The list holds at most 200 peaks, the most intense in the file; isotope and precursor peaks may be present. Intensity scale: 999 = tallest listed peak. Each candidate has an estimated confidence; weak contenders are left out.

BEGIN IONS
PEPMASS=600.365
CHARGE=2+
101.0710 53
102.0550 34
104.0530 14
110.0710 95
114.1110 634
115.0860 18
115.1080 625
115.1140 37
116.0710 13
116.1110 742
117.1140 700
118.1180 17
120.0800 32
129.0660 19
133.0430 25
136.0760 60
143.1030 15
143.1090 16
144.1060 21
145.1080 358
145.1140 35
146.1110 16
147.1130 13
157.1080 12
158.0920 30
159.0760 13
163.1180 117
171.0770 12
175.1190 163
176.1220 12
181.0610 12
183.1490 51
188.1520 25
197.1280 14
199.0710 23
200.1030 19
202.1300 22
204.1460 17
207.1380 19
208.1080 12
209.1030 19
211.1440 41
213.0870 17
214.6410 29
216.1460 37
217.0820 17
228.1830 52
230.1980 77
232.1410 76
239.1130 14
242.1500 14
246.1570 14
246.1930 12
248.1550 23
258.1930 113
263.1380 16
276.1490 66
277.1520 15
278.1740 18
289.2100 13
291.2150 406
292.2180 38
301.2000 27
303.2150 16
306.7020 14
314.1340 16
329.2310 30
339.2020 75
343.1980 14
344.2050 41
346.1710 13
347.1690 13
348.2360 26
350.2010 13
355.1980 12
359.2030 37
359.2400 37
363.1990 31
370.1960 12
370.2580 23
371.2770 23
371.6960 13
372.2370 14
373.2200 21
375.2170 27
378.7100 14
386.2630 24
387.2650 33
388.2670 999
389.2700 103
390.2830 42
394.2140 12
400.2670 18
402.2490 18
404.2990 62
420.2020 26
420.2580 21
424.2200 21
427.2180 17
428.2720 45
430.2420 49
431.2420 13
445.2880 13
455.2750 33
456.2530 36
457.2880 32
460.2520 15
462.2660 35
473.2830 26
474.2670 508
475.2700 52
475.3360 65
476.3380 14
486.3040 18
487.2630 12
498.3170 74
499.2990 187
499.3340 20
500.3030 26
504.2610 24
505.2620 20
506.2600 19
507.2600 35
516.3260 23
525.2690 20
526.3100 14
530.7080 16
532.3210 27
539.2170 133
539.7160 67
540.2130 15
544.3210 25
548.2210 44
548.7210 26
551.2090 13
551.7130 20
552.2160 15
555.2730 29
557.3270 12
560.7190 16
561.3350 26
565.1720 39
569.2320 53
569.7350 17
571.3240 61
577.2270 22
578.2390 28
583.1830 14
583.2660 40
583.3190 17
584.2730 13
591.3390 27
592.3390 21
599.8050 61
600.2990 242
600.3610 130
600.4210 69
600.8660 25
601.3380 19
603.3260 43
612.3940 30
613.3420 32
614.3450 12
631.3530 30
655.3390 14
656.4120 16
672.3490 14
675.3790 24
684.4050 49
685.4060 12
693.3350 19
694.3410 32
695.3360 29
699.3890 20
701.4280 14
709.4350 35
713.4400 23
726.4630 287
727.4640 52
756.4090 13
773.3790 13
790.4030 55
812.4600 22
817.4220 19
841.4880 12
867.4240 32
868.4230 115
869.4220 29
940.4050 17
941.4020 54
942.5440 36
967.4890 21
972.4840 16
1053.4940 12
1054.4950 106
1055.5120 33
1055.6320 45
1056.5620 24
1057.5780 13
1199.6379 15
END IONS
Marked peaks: y1+ +K[iTRAQ4plex] (291.2150), y2+ +P (388.2670), y3+ +Q (516.3260), y5+ +PI (726.4630), y6+ +D (841.4880), y7+ +T (942.5440), b1+ +[iTRAQ4plex]-I (258.1930), b2+ +T (359.2400), b3+ +D (474.2670), b4+ +P (571.3240), b5+ +I (684.4050), b6+ +Q (812.4600), y2-H2O+ (370.2580), y3-H2O+ (498.3170), y3-NH3+ (499.2990), y5-NH3+ (709.4350), b3-H2O+ (456.2530), a1+ (230.1980), a5+ (656.4120), prec++ (600.3610), int PI-CO (183.1490), int TD-H2O (199.0710), int PI (211.1440), int DP (213.0870), int TD (217.0820), int IQ (242.1500), int TDP (314.1340), int PIQ (339.2020), int TDPI (427.2180), immonium Q (101.0710), whole tag (145.1080), tag reporter (114.1110), tag reporter (115.1080), tag reporter (115.1140), tag reporter (116.1110), tag reporter (117.1140), tag reporter isotope (118.1180), whole tag isotope (146.1110), y1+ isotope (292.2180), y2+ isotope (389.2700), b3+ isotope (475.2700), y3-NH3+ isotope (500.3030), prec++ isotope (600.8660), b5+ isotope (685.4060), y5+ isotope (727.4640)
Possible identities:
1. [iTRAQ4plex]-ITDPIQPK[iTRAQ4plex] 99%
Modified residues: an iTRAQ 4-plex tag on the N-terminus and an iTRAQ 4-plex tag on K8 | Elemental formula: C49[13C]6H94N12[15N]2O15 | Matched intensity: 60% | Cleavages seen: 7 of 7 | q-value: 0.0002 | Protein: Anoctamin-1 (Ano1, Q8BHY3) | Position in protein: 201-208 | Taxon: Mus musculus | Observed mass: 1198.715 Da | Residues the ladder does not order: none

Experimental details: This sample is of Mus musculus origin. Sample details: material: sperm; itraq mix: Cmtm4 knockout and wild type. Proteins were subjected to digestion with trypsin. Spectrometer: Q Exactive.